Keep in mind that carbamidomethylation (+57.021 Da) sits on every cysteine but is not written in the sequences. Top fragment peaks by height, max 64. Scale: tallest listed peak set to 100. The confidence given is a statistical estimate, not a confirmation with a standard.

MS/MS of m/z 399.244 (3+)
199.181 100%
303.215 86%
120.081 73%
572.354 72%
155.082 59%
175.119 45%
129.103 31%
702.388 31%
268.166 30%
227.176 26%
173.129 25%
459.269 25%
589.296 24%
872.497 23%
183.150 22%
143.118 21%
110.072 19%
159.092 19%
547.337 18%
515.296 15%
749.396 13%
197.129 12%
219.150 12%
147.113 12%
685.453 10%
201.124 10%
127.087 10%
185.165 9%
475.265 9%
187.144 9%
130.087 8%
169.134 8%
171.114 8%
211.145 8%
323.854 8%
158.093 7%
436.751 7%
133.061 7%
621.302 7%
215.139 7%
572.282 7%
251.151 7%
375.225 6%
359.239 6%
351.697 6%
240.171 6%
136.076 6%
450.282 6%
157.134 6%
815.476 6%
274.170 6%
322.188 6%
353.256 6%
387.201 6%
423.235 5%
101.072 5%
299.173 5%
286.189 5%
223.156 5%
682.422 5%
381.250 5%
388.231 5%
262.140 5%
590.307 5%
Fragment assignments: y(1) (175.119); y(2) (303.215); y(4) (475.265); y(6) (702.388); y(6)++ (351.697); y(7) (815.476); y(8) (872.497); y(8)++ (436.751); y(9)+++ (323.854); b(2) (227.176); b(4) (381.250); y(1)-NH3 (158.093); y(2)-NH3 (286.189); y(5)-NH3 (572.282); a(2) (199.181); a(4) (353.256); internal-LPG (268.166)
First choice: ILPGILNGDKR
Confidence: near certain
Share of listed intensity explained: 38%
Source protein: Acyl-CoA dehydrogenase (acd-1, Q7S582)
Protein positions: 259-269

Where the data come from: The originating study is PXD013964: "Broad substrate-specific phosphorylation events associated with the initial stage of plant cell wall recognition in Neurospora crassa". The sample is from Neurospora crassa. Recorded for this sample: strain: FGSC 2489; genotype: wild type; medium: Vogel's salts, pre-grown on 2% sucrose; treatment: cellobiose; dose: 0.5%; time: 2 minute. Peptides were produced with trypsin as the protease. What were the spectra measured on? Q Exactive.